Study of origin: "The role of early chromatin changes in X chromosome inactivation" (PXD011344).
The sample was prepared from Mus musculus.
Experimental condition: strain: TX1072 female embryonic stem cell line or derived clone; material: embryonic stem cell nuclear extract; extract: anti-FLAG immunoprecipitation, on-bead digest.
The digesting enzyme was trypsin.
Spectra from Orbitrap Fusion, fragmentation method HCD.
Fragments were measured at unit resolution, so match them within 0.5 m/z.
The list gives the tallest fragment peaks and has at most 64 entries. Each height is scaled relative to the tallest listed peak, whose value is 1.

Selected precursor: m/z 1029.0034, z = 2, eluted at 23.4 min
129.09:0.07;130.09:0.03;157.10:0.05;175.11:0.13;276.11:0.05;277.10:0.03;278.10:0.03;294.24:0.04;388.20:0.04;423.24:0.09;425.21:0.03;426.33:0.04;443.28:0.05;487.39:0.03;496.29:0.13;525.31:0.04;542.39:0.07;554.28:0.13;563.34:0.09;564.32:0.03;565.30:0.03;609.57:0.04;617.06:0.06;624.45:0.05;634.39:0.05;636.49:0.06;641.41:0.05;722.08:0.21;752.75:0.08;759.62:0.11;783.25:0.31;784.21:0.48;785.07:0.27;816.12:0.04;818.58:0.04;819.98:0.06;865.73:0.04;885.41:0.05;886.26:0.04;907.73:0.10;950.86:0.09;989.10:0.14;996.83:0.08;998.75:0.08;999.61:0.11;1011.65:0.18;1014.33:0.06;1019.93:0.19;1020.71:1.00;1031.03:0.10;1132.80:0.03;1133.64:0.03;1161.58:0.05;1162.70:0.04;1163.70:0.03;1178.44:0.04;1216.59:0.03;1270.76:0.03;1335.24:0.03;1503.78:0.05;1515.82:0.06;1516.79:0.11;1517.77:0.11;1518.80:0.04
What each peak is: y1 at 175.11; y4 at 496.29; y13 at 1503.78; y13^2 at 752.75; y16^2 at 950.86; b2 at 294.24; b3 at 423.24; b4 at 554.28; b7 at 885.41; b9 at 1161.58; y1-18 at 157.10; b2-18 at 276.11; b5-17 at 634.39; a1 at 129.09; a9 at 1133.64; p-18^2 at 1019.93; b9 13C at 1162.70
Peptide candidates:
* RHEMPPHIYAISESAYR, 0.99
Modified residues: none
Calculated monoisotopic mass: 2055.9949 Da
Mass error: -1.3 ppm
Explained intensity: 22%
Protein: Myosin-10 (Myh10, Q61879)
Position in protein: 147-163
Precursor neutral mass: 2055.992 Da